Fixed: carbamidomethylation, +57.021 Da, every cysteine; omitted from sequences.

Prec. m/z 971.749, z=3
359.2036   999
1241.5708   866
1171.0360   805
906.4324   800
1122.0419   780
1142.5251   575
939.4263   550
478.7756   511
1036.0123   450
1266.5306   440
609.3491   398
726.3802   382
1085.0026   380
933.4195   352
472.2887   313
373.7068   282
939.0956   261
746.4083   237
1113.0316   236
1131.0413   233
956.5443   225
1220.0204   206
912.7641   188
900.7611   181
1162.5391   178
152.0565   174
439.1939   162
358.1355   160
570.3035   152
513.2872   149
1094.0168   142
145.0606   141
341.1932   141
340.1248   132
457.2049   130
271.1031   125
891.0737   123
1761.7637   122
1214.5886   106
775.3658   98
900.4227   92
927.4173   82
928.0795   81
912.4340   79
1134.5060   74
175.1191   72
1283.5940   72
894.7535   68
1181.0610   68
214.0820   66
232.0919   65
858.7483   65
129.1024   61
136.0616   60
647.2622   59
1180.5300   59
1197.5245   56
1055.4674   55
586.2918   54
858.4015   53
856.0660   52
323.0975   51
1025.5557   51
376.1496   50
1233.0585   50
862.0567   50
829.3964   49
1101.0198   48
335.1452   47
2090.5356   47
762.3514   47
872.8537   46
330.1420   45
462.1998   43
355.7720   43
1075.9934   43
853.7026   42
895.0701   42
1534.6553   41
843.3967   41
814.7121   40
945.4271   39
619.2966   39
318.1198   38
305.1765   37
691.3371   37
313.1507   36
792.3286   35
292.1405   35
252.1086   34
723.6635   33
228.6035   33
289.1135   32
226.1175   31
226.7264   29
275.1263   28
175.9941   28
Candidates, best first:
1. SGSGS(ph)VGN(deam)GSSRYSPSQNS(ph)PIHHIPSR - 90%
PTMs: phosphorylation on S5, deamidation on N8 and phosphorylation on S19 | Chemical formula: C113H179N39O48P2 | Intensity explained: 53% | Protein match: Bcl-2-associated transcription factor 1 (BCLAF1, Q9NYF8) | Position in protein: 272-298 | Protein's organism: Homo sapiens | Precursor neutral mass: 2912.225 Da | Residues whose order the peaks leave open: S1-G2, S5-N8, G9-R12, Y13-S14, P15-Q17, N18-S19, P20-I21, P25-S26
Peak labels:
* 359.2036 = y3
* 1171.0360 = y21-H2O++
* 1142.5251 = y20-H2O++
* 939.4263 = parent-H3PO4+++ 13C
* 478.7756 = y8++
* 1266.5306 = b14-H3PO4
* 609.3491 = y5
* 726.3802 = y13-H3PO4++
* 1085.0026 = y19-H2O++
* 472.2887 = y4
* 373.7068 = y6++
* 939.0956 = parent-H3PO4+++
* 746.4083 = y6
* 1131.0413 = y21-H3PO4++
* 956.5443 = y8
* 358.1355 = b5-H3PO4
* 570.3035 = y10-H3PO4++
* 513.2872 = y9-H3PO4++
* 1094.0168 = y19++
* 145.0606 = b2
* 341.1932 = y3-H2O
* 457.2049 = b6-H3PO4
* 271.1031 = b4-H2O
* 775.3658 = y13++
* 900.4227 = y15++
* 175.1191 = y1
* 214.0820 = b3-H2O
* 232.0919 = b3
* 1025.5557 = y9-H3PO4
* 330.1420 = internal-SQN
* 619.2966 = y10++
* 305.1765 = y5++
* 313.1507 = internal-PSQ
* 289.1135 = b4
* 275.1263 = internal-HH

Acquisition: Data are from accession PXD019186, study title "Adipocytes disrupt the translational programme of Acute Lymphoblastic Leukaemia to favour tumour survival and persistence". Sample: Homo sapiens. Sample conditions: strain: Nalm-6; material: leukaemia cells isolated from co-culture; health: acute lymphoblastic leukaemia; medium: RPMI 1640 with 10% FBS; extract: phosphopeptides (TiO2 enrichment). enzyme=trypsin. Spectra from Q Exactive.